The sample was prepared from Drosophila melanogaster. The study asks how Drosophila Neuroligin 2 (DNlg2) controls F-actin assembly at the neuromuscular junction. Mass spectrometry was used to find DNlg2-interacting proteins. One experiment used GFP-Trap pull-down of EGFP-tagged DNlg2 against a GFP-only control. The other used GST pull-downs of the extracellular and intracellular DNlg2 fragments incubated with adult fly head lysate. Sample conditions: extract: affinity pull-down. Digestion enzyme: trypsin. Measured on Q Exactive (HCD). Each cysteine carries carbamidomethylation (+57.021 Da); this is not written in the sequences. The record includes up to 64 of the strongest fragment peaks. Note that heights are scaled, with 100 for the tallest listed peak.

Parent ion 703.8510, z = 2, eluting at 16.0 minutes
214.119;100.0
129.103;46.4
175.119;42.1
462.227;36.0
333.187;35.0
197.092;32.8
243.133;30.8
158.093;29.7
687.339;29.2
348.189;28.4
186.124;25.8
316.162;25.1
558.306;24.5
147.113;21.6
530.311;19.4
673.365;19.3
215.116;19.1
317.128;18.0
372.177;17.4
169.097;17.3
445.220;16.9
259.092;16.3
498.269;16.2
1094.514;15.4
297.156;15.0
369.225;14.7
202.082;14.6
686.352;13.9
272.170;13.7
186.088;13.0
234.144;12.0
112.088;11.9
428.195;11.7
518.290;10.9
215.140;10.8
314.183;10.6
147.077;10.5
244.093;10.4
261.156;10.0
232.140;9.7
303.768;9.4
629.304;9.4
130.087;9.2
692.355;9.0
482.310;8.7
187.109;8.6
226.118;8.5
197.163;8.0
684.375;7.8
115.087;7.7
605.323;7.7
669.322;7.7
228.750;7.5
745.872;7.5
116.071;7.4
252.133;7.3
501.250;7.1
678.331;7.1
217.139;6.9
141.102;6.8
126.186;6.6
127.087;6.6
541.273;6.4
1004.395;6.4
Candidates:
1. VNVSNSNSSGISNK - 90%
Mods: none | Elemental formula: C55H95N19O24 | Precursor mass error: +5.5 ppm | Share of listed intensity explained: 30% | Cleavages seen: 8 of 13 | From protein: Bent, isoform F (bt, D1YSG0) | Position in protein: 8583-8596 | Taxon: Drosophila melanogaster | Neutral mass: 1405.687 Da | Stretches of unproven order: V1-N2, S4-N7, G10-I11
Peak assignments: {"129.10": "y1-H2O", "130.09": "y1-NH3", "147.11": "y1", "186.12": "a2", "197.09": "b2-NH3", "214.12": "b2", "261.16": "y2", "348.19": "y3", "518.29": "y5", "605.32": "y6", "692.36": "y7", "1094.51": "y11"}